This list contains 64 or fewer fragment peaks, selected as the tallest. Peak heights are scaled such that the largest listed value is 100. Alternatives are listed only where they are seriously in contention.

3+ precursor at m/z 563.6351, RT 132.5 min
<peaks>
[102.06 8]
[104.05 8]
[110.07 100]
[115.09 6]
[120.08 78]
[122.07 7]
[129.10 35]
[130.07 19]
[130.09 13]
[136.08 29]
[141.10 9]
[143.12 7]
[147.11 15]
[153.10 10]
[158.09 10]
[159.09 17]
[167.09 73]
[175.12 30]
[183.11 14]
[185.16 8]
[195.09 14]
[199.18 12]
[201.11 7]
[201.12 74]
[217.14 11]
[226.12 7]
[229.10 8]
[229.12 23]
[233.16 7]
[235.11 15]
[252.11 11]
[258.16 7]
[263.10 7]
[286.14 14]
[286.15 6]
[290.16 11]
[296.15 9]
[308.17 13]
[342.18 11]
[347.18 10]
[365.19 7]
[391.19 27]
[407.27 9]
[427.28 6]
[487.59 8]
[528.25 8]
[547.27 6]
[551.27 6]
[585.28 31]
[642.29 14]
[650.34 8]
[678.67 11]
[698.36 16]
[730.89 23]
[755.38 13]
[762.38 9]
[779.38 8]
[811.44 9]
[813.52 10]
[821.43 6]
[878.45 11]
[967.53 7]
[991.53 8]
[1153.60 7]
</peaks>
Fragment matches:
y1 +R: 175.12
y3 +SE: 391.19
y4 +H: 528.25
y5 +G: 585.28
y6 +L: 698.36
y7 +I: 811.44
y12^2: 730.89
y12^3: 487.59
b2 +DL: 229.12
b3 +G: 286.14
b6 +LH(cam)W: 779.38
b7 +V: 878.45
b8 +I: 991.53
y1-NH3: 158.09
y2-H2O: 286.15
a2: 201.12
LGH internal: 308.17
GLH(cam) internal: 365.19
GLH(cam)W internal: 551.27
immonium E: 102.06
immonium H: 110.07
immonium W: 159.09
Peptide call: DLGLH(cam)WVILGHSER, 0.50; else DLGLHWVILGH(cam)SER, 0.10
Neutral mass: 1687.883 Da

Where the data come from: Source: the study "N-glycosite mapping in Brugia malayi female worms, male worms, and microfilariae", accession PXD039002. The biological source of the sample is Brugia malayi. Sample details: material: microfilariae; time: microfilariae; treatment: PNGase F deglycosylation in 18O water; extract: total tryptic peptides (no enrichment). Enzymatic digestion was performed using trypsin. Measured on Q Exactive (HCD).